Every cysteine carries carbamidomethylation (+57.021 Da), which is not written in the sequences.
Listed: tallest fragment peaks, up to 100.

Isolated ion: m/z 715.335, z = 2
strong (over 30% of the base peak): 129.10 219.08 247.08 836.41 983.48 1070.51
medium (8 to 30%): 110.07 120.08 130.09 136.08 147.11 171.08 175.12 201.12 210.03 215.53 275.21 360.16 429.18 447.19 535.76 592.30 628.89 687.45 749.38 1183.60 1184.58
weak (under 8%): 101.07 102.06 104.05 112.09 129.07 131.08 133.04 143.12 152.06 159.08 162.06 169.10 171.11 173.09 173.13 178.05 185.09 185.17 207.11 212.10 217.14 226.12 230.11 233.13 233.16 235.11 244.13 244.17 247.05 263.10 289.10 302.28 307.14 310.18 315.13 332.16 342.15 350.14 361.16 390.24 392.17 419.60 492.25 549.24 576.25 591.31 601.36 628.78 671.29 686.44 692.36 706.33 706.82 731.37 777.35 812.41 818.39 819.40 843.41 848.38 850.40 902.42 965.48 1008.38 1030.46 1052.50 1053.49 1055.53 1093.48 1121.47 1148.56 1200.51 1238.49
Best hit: DMLSFSGTSNDKK
P(correct): 99%
Modified residues: none
Share of listed intensity explained: 65%
Bonds covered: 10 of 12
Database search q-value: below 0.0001
From protein: CS domain-containing protein (Esi_0301_0005, D8LKN6)
Protein positions: 36-48
Taxon: Ectocarpus siliculosus
Fragment ions: 147.11 = y1, 275.21 = y2, 390.24 = y3, 591.31 = y5, 692.36 = y6, 749.38 = y7, 836.41 = y8, 983.48 = y9, 492.25 = y9++, 1070.51 = y10, 535.76 = y10++, 1183.60 = y11, 592.30 = y11++, 247.08 = b2, 360.16 = b3, 447.19 = b4, 129.10 = y1-H2O, 130.09 = y1-NH3, 731.37 = y7-H2O, 965.48 = y9-H2O, 1052.50 = y10-H2O, 1053.49 = y10-NH3, 342.15 = b3-H2O, 429.18 = b4-H2O, 576.25 = b5-H2O, 219.08 = a2, 332.16 = a3, 706.33 = precursor-H2O++, 706.82 = precursor-NH3++, 131.08 = internal GT-CO, 159.08 = internal GT, 173.13 = internal LS-CO, 201.12 = internal LS, 207.11 = internal SF-CO, 235.11 = internal SF, 244.13 = internal DK, 104.05 = immonium M, 120.08 = immonium F

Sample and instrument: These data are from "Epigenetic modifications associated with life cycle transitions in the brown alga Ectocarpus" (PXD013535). The biological material was derived from Ectocarpus siliculosus. Proteolytic enzyme: trypsin. Recorded with HCD fragmentation (instrument: Q Exactive HF-X).